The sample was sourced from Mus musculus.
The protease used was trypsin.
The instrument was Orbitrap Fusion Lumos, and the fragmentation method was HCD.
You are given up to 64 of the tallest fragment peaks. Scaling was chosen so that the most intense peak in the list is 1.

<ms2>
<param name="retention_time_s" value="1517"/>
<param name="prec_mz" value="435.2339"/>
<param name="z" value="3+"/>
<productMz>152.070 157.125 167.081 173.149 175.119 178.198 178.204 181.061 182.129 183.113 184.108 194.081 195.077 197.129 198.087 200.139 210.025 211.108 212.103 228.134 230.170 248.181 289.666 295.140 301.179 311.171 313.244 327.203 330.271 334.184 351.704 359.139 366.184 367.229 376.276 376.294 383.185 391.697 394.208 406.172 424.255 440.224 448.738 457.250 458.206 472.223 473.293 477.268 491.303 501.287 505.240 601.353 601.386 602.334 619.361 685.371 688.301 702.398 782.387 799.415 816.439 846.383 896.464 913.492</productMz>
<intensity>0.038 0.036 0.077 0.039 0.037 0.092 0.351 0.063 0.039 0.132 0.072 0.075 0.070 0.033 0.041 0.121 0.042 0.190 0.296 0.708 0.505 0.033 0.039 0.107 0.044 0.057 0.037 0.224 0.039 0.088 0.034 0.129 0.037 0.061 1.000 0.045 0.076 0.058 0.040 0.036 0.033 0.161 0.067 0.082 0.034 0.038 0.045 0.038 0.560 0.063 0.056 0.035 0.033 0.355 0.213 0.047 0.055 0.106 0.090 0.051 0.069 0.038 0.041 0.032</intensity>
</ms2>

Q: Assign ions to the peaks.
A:
int. PN-CO	184.108
int. VP	197.129
a2	200.139
b2-NH3	211.108
int. PN	212.103
b2	228.134
intact tag	230.170
y3-H2O++	301.179
int. VPN	311.171
b3	327.203
int. PNM[Oxidation]	359.139
y1	376.276
b4	424.255
int. VPNM[Oxidation]	458.206
y2-H2O	473.293
y2	491.303
y3-H2O	601.353
y3-NH3	602.334
y3	619.361
y4-CH4SO	702.398
y5-CH4SO	816.439
y6-CH4SO	913.492

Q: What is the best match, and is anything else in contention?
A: VQVPNM[Oxidation]QDK[TMT6plex] (near certain)

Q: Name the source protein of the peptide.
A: Splicing factor 3A subunit 1 (Sf3a1, Q8K4Z5), residues 707 to 715.

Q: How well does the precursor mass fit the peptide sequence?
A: Expected m/z 435.2341; deviation -0.5 ppm.

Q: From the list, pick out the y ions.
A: y1, y2 and y3.

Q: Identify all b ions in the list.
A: b2, b3 and b4.